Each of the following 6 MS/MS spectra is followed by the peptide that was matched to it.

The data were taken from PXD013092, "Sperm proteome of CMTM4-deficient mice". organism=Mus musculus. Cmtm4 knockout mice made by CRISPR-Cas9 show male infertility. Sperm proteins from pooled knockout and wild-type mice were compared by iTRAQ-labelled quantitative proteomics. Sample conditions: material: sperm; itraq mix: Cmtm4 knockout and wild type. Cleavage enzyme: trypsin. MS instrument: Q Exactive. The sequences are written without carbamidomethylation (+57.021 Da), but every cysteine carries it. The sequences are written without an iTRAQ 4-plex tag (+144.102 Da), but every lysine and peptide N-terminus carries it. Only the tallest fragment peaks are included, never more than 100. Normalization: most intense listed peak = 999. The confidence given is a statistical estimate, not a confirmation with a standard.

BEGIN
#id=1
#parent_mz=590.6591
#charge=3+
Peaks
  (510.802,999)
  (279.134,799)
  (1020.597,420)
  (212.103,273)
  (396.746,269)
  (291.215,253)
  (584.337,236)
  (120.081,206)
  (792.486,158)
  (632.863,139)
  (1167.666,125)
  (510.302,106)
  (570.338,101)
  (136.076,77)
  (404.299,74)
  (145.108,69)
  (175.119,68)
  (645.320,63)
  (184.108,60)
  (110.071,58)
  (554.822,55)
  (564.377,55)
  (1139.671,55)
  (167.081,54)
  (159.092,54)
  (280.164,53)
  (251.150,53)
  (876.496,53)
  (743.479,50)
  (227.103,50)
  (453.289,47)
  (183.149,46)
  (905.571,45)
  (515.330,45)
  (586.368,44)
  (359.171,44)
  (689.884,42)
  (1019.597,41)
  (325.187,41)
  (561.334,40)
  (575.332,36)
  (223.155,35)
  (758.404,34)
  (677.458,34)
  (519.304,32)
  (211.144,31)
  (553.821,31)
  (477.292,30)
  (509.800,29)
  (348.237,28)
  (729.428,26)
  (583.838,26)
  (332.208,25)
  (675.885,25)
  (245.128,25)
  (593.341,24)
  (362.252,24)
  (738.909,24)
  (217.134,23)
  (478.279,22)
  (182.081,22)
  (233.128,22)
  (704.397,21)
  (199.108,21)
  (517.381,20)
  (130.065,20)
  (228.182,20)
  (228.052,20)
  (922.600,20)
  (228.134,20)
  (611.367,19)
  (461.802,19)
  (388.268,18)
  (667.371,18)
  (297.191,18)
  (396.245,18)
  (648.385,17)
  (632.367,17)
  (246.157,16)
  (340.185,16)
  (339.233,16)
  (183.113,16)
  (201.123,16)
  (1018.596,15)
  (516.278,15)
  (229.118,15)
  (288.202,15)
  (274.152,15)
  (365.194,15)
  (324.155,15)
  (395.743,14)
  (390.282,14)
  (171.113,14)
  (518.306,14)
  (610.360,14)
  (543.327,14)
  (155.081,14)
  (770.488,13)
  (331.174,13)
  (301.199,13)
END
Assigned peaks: y1 182.08, y2 279.13, b2 564.38, b3 677.46, b3++ 339.23, b4 792.49, b4++ 396.75, b5 905.57, b5++ 453.29, b6 1020.60, b6++ 510.80, b7 1167.67, b7++ 584.34, b8++ 632.86, b9++ 689.88, b7-H2O++ 575.33, a7 1139.67, internal-LP-CO 183.15, internal-PN-CO 184.11, internal-LD-CO 201.12, internal-LP 211.14, internal-PN 212.10, internal-FP-CO 217.13, internal-NL 228.13, internal-LD 229.12, internal-FP 245.13, internal-PNL 325.19, internal-FPN 359.17, imm F 120.08, imm Y 136.08, whole tag 145.11
Rank 1: FKLDLDFPNLPY (0.99)
Molecular formula: C81[13C]6H128N16[15N]2O21
Precursor mass error: -5.0 ppm
Share of listed intensity explained: 66%
Bonds covered: 10 of 11
Neutral mass: 1768.955 Da

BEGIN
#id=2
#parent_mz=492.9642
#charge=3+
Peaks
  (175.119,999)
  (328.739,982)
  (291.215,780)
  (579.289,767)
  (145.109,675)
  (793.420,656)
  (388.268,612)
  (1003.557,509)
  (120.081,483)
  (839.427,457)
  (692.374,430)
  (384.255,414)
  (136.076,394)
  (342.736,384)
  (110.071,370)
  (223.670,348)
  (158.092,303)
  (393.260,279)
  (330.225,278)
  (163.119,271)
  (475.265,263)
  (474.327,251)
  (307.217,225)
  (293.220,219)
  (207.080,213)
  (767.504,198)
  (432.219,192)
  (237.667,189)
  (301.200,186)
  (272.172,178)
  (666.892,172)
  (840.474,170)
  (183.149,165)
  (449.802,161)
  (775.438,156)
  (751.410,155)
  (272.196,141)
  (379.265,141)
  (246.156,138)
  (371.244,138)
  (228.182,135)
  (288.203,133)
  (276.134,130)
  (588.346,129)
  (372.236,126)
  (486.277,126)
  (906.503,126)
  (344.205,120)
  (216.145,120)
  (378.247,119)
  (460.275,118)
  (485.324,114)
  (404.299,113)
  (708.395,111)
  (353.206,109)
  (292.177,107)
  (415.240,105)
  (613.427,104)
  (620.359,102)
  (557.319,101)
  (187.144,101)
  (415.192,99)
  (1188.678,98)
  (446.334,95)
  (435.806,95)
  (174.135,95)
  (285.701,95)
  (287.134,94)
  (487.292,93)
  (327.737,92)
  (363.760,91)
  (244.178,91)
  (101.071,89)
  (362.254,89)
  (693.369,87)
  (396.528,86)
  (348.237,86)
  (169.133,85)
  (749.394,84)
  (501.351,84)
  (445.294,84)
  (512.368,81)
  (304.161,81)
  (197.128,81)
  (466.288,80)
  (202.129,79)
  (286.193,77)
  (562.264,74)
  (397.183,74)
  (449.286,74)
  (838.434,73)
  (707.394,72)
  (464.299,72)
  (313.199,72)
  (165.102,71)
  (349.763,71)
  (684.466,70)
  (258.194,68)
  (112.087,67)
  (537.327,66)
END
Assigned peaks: y1 175.12, y2 304.16, y3 432.22, y4 579.29, y5 692.37, y6 793.42, y7 906.50, y8 1003.56, b1 202.13, b2 474.33, b2++ 237.67, b3++ 286.19, b4 684.47, b4++ 342.74, b5++ 393.26, b6++ 449.80, y1-NH3 158.09, y2-NH3 287.13, y3-NH3 415.19, y4-NH3 562.26, b5-H2O 767.50, b5-H2O++ 384.26, a1 174.14, a2 446.33, parent-NH3+++ 487.29, imm Q 101.07, imm R-NH3 112.09, imm F 120.08, whole tag 145.11
Rank 1: GKPITIFQER (0.99)
Molecular formula: C62[13C]6H113N17[15N]2O17
Precursor mass error: +0.3 ppm
Share of listed intensity explained: 41%
Bonds covered: 9 of 9
Neutral mass: 1475.871 Da

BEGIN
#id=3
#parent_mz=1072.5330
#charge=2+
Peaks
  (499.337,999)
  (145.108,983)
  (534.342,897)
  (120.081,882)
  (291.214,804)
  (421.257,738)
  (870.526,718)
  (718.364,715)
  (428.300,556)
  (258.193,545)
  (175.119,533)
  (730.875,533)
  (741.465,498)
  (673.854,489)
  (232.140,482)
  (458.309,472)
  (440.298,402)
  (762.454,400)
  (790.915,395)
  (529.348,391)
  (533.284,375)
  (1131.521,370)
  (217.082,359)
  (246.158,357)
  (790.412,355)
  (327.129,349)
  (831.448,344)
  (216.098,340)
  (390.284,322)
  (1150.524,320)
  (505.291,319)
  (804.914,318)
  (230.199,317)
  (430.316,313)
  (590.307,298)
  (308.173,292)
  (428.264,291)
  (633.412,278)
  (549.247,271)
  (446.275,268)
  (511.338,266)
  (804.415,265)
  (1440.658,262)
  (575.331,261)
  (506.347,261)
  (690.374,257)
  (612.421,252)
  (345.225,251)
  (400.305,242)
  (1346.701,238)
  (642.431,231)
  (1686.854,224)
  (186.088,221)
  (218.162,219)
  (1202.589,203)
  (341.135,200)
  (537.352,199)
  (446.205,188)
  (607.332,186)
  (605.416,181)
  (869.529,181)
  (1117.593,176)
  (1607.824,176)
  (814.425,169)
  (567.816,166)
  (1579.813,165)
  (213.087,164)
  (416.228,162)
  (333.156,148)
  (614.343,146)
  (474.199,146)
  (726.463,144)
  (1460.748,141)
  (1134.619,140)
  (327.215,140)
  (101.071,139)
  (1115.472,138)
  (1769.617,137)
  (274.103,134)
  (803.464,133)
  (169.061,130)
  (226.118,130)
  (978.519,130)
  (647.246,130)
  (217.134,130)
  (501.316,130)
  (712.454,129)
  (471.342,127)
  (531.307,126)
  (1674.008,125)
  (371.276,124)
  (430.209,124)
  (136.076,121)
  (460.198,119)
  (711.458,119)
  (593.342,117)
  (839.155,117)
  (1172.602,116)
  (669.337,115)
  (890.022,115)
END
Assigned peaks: b1 232.14, b4 533.28, b5 590.31, b6 718.36, b7 831.45, b8 978.52, b9 1134.62, b9++ 567.82, b11 1346.70, b11++ 673.85, b12 1460.75, b12++ 730.88, b13 1607.82, b13++ 804.42, y2-H2O 216.10, y2-NH3 217.08, y3-NH3 274.10, b7-NH3 814.43, b9-NH3 1117.59, b10-H2O++ 607.33, a4 505.29, a6 690.37, a13 1579.81, internal-PDN 327.13, internal-FGQ 333.16, internal-PFGQ 430.21, internal-PDNF 474.20, imm Q 101.07, imm F 120.08, whole tag 145.11, b13++ iso1 804.91
Rank 1: SGPFGQIFRPDNFVFGQS (0.99)
Molecular formula: C97[13C]3H142N25[15N]O27
Precursor mass error: -4.4 ppm
Share of listed intensity explained: 33%
Bonds covered: 10 of 17
Neutral mass: 2143.051 Da

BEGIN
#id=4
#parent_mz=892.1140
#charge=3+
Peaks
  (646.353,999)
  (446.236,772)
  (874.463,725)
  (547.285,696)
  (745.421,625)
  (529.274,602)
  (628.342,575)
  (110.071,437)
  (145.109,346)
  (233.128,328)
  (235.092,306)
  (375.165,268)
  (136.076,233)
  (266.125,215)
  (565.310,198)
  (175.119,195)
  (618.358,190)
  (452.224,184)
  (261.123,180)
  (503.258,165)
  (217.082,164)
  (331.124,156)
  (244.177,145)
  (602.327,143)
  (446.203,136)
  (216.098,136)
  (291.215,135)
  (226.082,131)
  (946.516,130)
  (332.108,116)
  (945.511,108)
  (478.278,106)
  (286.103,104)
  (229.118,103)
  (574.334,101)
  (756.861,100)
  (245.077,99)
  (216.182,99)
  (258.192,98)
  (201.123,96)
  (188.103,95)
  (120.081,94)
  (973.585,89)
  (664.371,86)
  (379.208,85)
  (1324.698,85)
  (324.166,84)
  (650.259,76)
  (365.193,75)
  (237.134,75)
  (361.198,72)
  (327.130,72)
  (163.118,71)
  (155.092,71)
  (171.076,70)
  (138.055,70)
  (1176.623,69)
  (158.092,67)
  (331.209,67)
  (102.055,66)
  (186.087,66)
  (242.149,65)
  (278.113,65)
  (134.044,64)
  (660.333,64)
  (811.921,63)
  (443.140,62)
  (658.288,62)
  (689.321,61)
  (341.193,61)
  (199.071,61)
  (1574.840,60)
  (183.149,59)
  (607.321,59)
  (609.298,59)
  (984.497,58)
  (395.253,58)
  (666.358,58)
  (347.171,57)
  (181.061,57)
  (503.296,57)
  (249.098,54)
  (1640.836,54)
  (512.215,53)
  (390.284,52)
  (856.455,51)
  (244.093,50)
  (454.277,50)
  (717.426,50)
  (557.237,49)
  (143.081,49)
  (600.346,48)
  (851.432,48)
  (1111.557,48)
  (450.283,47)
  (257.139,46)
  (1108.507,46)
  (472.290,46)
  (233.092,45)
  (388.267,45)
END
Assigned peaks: y1 134.04, y2 235.09, b1 244.18, b2 331.21, b3 446.24, b4 547.29, b5 646.35, b6 745.42, b7 874.46, y2-H2O 217.08, y3-H2O 331.12, y3-NH3 332.11, b4-H2O 529.27, b5-H2O 628.34, b7-H2O 856.46, b17-NH3++ 984.50, a1 216.18, a5 618.36, a6 717.43, internal-NA-CO 158.09, internal-NA 186.09, internal-NT-CO 188.10, internal-TV 201.12, internal-NT 216.10, internal-EN-H2O 226.08, internal-VE 229.12, internal-PY-CO 233.13, internal-VH 237.13, internal-QL 242.15, internal-EN 244.09, internal-PY 261.12, internal-HQ 266.13, internal-YN 278.11, internal-SVH 324.17, internal-VHQ 365.19, internal-PYN 375.17, internal-HQL 379.21, internal-PYNA 446.20, internal-SVHQ 452.22, internal-VHQL 478.28, internal-PYNATL 660.33, imm E 102.06, imm H 110.07, imm Y 136.08, whole tag 145.11
Rank 1: VSDTVVEPYNATLSVHQLVENTD (0.90)
Molecular formula: C113[13C]3H184N29[15N]O42
Precursor mass error: -2.0 ppm
Share of listed intensity explained: 71%
Bonds covered: 9 of 22
Neutral mass: 2673.320 Da

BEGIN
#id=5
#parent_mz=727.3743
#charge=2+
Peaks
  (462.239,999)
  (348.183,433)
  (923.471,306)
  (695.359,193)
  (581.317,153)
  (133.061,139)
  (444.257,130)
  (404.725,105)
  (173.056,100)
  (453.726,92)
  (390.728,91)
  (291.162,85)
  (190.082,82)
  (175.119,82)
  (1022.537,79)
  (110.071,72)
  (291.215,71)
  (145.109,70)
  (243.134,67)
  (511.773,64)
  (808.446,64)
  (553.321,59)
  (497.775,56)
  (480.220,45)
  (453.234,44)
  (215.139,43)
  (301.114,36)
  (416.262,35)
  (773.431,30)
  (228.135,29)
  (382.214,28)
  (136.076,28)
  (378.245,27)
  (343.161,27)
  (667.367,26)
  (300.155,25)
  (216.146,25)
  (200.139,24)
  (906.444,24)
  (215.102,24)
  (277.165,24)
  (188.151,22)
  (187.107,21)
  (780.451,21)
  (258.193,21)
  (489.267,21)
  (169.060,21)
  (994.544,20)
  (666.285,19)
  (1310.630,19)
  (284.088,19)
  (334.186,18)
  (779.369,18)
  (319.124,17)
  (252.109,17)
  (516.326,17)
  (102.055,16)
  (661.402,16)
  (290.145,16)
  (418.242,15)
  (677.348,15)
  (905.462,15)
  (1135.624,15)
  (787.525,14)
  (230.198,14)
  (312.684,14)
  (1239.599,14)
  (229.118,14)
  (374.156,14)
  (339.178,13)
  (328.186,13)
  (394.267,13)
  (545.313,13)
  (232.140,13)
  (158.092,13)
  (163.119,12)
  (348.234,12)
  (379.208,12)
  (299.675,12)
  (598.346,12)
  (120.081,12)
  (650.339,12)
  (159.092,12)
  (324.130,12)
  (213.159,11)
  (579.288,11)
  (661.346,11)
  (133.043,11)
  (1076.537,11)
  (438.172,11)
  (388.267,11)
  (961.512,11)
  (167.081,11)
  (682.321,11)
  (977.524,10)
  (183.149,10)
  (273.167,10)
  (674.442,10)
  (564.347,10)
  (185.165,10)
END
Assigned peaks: y1 133.06, y2 190.08, y3 319.12, b1 258.19, b3 444.26, b4 581.32, b5 695.36, b6 808.45, b6++ 404.73, b7 923.47, b7++ 462.24, b8 1022.54, b8++ 511.77, b9 1135.62, b11++ 661.35, y2-NH3 173.06, y3-H2O 301.11, b5-H2O 677.35, b7-H2O 905.46, b7-NH3 906.44, b7-H2O++ 453.23, b7-NH3++ 453.73, a1 230.20, a3 416.26, a4 553.32, a5 667.37, a6 780.45, a8 994.54, internal-VL-CO 185.17, internal-DV-CO 187.11, internal-NI-CO 200.14, internal-VL 213.16, internal-DV 215.10, internal-LE-CO 215.14, internal-NI 228.14, internal-ID 229.12, internal-LE 243.13, internal-HN 252.11, internal-LEG 300.16, internal-GEH 324.13, internal-IDV 328.19, internal-NID 343.16, internal-GEHN 438.17, internal-HNID 480.22, imm E 102.06, imm H 110.07, whole tag 145.11
Rank 1: LGEHNIDVLEGN (0.99)
Molecular formula: C59[13C]3H100N17[15N]O22
Precursor mass error: +0.7 ppm
Share of listed intensity explained: 69%
Bonds covered: 10 of 11
Neutral mass: 1452.734 Da

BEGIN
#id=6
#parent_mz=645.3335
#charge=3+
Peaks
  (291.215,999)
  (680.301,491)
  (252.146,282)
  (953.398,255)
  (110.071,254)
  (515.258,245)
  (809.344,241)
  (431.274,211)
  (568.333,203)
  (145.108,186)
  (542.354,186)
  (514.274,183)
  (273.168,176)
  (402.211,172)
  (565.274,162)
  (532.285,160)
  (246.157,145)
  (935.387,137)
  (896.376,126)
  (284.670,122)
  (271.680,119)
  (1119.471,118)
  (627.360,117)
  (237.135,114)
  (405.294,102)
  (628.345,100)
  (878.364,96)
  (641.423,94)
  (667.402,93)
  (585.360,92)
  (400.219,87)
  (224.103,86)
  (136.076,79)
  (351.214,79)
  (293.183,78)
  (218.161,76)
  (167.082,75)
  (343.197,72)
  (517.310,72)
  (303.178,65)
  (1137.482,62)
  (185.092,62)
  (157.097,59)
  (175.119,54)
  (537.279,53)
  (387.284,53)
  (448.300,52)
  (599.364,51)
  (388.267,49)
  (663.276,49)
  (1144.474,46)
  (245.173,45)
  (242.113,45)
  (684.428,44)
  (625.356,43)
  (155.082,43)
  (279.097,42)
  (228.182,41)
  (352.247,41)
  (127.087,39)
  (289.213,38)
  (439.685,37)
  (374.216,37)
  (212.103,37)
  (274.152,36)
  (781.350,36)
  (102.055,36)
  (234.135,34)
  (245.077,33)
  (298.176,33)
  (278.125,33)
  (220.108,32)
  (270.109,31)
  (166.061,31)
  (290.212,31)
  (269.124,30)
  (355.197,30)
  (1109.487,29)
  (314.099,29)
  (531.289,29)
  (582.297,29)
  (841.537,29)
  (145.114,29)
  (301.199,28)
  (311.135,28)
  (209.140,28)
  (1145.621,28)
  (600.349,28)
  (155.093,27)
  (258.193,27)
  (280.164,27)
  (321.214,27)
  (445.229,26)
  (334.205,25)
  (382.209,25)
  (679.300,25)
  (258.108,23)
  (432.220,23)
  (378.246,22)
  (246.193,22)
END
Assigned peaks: y1 291.22, y2 448.30, y3 585.36, y3++ 293.18, y4 684.43, b1 273.17, b2 402.21, b3 565.27, b4 680.30, b5 809.34, b6 896.38, b7 953.40, b9 1137.48, y2-NH3 431.27, y3-NH3 568.33, y3-NH3++ 284.67, y4-NH3 667.40, y4-NH3++ 334.21, b4-NH3 663.28, b6-H2O 878.36, b7-H2O 935.39, b9-H2O 1119.47, a1 245.17, a2 374.22, a3 537.28, a5 781.35, a9 1109.49, internal-GP-CO 127.09, internal-GP 155.08, internal-PS-CO 157.10, internal-PS-H2O 167.08, internal-PS 185.09, internal-VH-CO 209.14, internal-SGP-H2O 224.10, internal-VH 237.14, internal-SGP 242.11, internal-DE 245.08, internal-YD 279.10, internal-PSI-H2O 280.16, internal-PSI 298.18, internal-GPSI 355.20, imm E 102.06, imm H 110.07, imm Y 136.08, whole tag 145.11
Rank 1: QEYDESGPSIVHR[Deamidated]K (0.90)
Molecular formula: C78[13C]6H132N22[15N]2O28
Precursor mass error: +0.1 ppm
Share of listed intensity explained: 61%
Bonds covered: 12 of 13
Neutral mass: 1932.979 Da